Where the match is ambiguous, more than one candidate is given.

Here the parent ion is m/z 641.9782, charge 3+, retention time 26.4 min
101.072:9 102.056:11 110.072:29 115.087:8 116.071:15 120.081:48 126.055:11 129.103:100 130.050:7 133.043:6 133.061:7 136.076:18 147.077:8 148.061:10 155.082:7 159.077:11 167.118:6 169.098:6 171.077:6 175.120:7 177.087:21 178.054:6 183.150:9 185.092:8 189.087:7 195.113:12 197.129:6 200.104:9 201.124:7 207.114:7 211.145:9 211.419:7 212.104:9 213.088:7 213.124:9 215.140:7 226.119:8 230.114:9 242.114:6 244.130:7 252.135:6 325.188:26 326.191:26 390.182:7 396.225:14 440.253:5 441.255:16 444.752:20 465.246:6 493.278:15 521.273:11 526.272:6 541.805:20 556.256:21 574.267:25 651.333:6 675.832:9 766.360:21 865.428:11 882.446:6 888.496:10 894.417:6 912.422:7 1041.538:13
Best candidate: KC[+57.0215]TPSPPGSFVDKTGSTSA (strong, 90%)
Mods: carbamidomethylation on C2
Formula: C81H130N22O30S
Theoretical neutral mass: 1922.9044 Da
Precursor mass error: +4.4 ppm
Backbone bonds with an ion: 7 of 18
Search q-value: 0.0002
Order not shown by the fragments: K1-T3, P4-S5, P6-S9, K13-T17, S18-A19
Fragment assignments:
120.081  imm. F
133.043  imm. C(cam)
159.077  y2-H2O
177.087  y2
242.114  int PGS
252.135  int PPG
390.182  b3
556.256  b5-H2O
574.267  b5
651.333  y7
675.832  y14²⁺
766.360  y8
865.428  y9
894.417  b9-H2O
912.422  b9

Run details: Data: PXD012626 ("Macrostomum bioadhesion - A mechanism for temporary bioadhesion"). The sample was prepared from Macrostomum lignano. The sample: strain: DV1; material: tail tissue; extract: deglycosylated. Digestion protease: Lys-N. Instrument: Q Exactive (fragmentation by HCD).